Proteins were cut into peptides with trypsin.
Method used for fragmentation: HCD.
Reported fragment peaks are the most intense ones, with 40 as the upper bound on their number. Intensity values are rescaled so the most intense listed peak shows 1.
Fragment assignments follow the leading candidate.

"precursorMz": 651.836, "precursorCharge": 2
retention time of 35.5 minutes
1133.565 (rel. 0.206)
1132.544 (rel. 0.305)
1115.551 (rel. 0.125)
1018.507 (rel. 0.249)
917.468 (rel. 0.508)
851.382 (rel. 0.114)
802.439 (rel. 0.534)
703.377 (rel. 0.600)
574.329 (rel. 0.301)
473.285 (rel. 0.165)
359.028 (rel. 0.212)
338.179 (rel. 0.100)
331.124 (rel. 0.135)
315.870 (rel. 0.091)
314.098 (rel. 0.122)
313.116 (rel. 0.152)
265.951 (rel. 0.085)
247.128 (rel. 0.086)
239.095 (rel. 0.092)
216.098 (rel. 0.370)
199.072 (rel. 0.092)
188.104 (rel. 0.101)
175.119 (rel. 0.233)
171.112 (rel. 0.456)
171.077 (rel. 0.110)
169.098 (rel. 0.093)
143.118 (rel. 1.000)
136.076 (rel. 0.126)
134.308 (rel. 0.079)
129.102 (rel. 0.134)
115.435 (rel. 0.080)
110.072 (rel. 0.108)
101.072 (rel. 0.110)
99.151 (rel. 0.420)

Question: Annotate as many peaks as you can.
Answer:
175.119 → y1+
473.285 → y4+
574.329 → y5+
703.377 → y6+
802.439 → y7+
917.468 → y8+
1018.507 → y9+
1132.544 → y10+
171.112 → b2+
143.118 → a2+
188.104 → internal NT-CO
216.098 → internal NT
313.116 → internal NTD-H2O
331.124 → internal NTD
101.072 → imm Q

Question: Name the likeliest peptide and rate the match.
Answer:
  AVNTDVETVQAR: 99%

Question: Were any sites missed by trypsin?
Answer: Missed sites: 0.

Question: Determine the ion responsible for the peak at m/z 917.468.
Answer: The peak at m/z 917.468 comes from y8+, that is, the last 8 residues (DVETVQAR), charge 1+.